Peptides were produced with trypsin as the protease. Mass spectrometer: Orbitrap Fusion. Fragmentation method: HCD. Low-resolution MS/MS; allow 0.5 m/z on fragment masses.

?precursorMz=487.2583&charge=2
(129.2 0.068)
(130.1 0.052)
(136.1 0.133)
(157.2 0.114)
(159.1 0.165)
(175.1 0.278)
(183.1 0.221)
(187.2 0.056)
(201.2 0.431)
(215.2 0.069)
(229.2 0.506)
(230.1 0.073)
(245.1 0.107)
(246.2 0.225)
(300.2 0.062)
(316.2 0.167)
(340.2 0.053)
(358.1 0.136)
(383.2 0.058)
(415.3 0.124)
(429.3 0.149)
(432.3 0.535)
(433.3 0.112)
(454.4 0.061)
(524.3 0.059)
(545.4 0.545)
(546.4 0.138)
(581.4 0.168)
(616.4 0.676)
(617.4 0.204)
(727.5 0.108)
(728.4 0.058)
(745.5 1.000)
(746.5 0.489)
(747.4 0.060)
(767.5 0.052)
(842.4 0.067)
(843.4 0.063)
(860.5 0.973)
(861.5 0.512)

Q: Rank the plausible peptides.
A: LDEALWAR
Posterior probability: 0.99

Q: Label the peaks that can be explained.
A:
175.1 → y1
246.2 → y2
432.3 → y3
545.4 → y4
616.4 → y5
745.5 → y6
860.5 → y7
229.2 → b2
358.1 → b3
429.3 → b4
157.2 → y1-18
415.3 → y3-17
727.5 → y6-18
842.4 → y7-18
340.2 → b3-18
524.3 → b5-18
201.2 → a2
159.1 → imm(W)
433.3 → y3+i
546.4 → y4+i
617.4 → y5+i
746.5 → y6+i
861.5 → y7+i

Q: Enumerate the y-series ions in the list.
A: y1, y2, y3, y4, y5, y6 and y7.

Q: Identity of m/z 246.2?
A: The peak at m/z 246.2 is assigned to y2, which represents the last 2 residues (AR), charge 1+.

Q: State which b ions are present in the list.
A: b2, b3 and b4.